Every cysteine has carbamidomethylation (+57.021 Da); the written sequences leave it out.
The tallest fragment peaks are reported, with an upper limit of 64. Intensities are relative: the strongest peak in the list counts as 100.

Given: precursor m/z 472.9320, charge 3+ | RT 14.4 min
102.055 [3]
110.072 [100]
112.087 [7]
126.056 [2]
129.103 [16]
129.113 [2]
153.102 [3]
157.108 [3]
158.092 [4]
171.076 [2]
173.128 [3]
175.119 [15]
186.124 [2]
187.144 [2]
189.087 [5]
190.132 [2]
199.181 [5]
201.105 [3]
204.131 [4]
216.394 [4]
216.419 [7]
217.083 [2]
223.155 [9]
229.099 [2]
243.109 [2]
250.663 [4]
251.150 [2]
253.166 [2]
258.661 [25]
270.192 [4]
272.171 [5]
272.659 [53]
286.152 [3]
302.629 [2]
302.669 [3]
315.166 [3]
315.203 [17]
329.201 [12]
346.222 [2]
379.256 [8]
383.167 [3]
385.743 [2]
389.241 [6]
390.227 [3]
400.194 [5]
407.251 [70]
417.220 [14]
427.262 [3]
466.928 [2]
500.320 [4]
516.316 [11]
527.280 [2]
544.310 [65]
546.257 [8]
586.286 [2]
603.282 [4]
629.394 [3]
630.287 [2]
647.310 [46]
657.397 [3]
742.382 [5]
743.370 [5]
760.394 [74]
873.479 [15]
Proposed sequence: RLHHILTENQR
Reliability: 0.99
Close rivals: none in contention
Monoisotopic mass: 1415.7746 Da
Precursor mass error: -0.3 ppm
Intensity explained: 81%
Order taken from the database: R1-L2, N9-Q10
Interpreted peaks: 102.06 imm. E, 110.07 imm. H, 112.09 imm. R-NH3, 129.11 a1, 157.11 y1-H2O, 158.09 y1-NH3, 175.12 y1, 204.13 b3^2+, 223.16 internal LH-CO, 243.11 internal NQ, 251.15 internal LH, 253.17 b2-NH3, 270.19 b2, 272.66 b4^2+, 286.15 y2-NH3, 329.20 b5^2+, 379.26 a3, 385.74 b6^2+, 389.24 b3-H2O, 390.23 b3-NH3, 400.19 y3-NH3, 407.25 b3, 417.22 y3, 427.26 b7-H2O^2+, 466.93 parent-H2O^3+, 516.32 a4, 527.28 b4-NH3, 544.31 b4, 546.26 y4, 630.29 y5-NH3, 647.31 y5, 657.40 b5, 742.38 y6-H2O, 743.37 y6-NH3, 760.39 y6, 873.48 y7

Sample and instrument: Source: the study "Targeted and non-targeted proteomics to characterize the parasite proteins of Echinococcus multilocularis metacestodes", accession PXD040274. The sample was taken from Echinococcus multilocularis. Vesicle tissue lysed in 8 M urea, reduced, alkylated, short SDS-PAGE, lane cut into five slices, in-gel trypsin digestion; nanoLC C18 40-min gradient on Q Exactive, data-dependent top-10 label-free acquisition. The sample: material: metacestode vesicle tissue; method: nanoLC C18, Q Exactive, data-dependent label-free. Proteins were cut into peptides with trypsin. Tandem mass spectra were obtained by HCD.